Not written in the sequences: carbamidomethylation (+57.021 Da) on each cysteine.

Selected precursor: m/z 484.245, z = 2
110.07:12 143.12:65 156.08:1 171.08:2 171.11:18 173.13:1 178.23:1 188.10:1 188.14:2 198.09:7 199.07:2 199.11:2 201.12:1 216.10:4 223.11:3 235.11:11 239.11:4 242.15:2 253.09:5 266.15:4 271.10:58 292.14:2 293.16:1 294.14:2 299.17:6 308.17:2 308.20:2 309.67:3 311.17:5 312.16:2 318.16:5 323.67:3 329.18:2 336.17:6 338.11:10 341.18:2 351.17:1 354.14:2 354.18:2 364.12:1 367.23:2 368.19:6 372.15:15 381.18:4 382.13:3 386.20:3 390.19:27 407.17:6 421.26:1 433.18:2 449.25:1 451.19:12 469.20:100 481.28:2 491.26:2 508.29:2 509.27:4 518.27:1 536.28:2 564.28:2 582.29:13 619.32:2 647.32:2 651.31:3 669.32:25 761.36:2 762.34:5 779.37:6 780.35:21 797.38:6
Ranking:
1. GLQSLPTHD - 0.99
Calculated mass: 966.4771 Da | Bond coverage: 6 of 8 | Species: Homo sapiens | Order not shown by the fragments: G1-L2, H8-D9
Peak annotations: 110.07 imm H, 143.12 a2, 171.11 b2, 173.13 int SL-CO, 188.10 int QS-CO, 198.09 int QS-H2O, 199.11 int PT, 201.12 int SL, 216.10 int QS, 235.11 y4^2, 239.11 int TH, 242.15 int LQ, 253.09 y2-H2O, 271.10 y2, 299.17 b3, 311.17 int LQS-H2O, 318.16 int PTH-H2O, 329.18 int LQS, 336.17 int PTH, 354.14 y3-H2O, 368.19 b4-H2O, 372.15 y3, 386.20 b4, 390.19 y7-H2O^2, 449.25 int LPTH, 451.19 y4-H2O, 469.20 y4, 481.28 b5-H2O, 564.28 y5-H2O, 582.29 y5, 651.31 y6-H2O, 669.32 y6, 779.37 y7-H2O, 780.35 y7-NH3, 797.38 y7

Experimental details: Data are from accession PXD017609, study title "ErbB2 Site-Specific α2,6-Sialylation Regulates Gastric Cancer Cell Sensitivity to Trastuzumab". The sample was taken from Homo sapiens. Experimental condition: material: ErbB2 immunoprecipitate, gel band. Digestion of the proteins employed trypsin. The fragmentation method was HCD, and the measurements were made on Orbitrap Fusion.